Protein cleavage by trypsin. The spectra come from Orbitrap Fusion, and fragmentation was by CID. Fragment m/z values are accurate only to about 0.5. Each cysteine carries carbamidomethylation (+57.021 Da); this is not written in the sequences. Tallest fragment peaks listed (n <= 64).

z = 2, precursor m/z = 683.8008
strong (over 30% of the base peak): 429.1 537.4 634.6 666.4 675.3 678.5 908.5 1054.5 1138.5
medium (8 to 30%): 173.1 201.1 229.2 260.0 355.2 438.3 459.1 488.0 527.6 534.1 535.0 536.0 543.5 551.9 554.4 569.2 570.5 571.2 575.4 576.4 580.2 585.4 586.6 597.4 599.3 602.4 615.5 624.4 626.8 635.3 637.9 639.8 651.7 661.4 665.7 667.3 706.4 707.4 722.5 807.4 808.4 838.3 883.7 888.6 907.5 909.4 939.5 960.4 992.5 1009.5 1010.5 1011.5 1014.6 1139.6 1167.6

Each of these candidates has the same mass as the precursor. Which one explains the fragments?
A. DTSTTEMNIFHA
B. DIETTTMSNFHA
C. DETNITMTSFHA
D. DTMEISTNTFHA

B. Tally of matched b and y ions: 4 for A, 12 for B, 3 for C and 3 for D.

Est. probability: 99%
Peak labels: y8 = 908.5 | y10 = 1138.5 | y8 M+1 = 909.4 | y5 = 575.4 | y9 = 1009.5 | a2 = 201.1 | y7 = 807.4 | y9 M+1 = 1010.5 | y6 = 706.4 | b6 = 661.4 | y10 M+1 = 1139.6 | b2 = 229.2 | y9-NH3 = 992.5